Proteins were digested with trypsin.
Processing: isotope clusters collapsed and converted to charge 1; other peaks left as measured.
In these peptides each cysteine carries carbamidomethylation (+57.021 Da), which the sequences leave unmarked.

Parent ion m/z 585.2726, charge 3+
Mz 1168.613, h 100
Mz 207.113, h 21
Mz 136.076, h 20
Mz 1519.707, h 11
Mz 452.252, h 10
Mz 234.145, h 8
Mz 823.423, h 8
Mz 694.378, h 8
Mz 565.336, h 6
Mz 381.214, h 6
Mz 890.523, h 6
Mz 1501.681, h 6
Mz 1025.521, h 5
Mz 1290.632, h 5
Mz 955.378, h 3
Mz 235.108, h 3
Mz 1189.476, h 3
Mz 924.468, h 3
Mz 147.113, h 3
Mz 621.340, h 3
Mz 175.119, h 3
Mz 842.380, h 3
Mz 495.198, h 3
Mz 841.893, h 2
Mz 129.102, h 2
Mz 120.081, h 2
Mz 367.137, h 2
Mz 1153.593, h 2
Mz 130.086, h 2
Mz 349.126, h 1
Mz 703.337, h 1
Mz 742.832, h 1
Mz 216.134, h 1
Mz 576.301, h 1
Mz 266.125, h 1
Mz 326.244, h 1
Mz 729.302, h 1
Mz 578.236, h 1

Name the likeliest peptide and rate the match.
AYNDHQTTEEIAFSK - firm

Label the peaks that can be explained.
[(147.113, "y1"), (234.145, "y2"), (381.214, "y3"), (452.252, "y4"), (565.336, "y5"), (694.378, "y6"), (823.423, "y7"), (924.468, "y8"), (1025.521, "y9"), (1153.593, "y10"), (1290.632, "y11"), (703.337, "y12++"), (1519.707, "y13"), (841.893, "y14++"), (235.108, "b2"), (729.302, "b6"), (1189.476, "b10"), (129.102, "y1-H2O"), (130.086, "y1-NH3"), (216.134, "y2-H2O"), (1501.681, "y13-H2O"), (207.113, "a2"), (266.125, "int. HQ"), (367.137, "int. NDH"), (495.198, "int. NDHQ"), (120.081, "imm F"), (136.076, "imm Y")]

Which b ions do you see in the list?
b2, b6 and b10.

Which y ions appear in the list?
y1, y2, y3, y4, y5, y6, y7, y8, y9, y10, y11, y12, y13 and y14.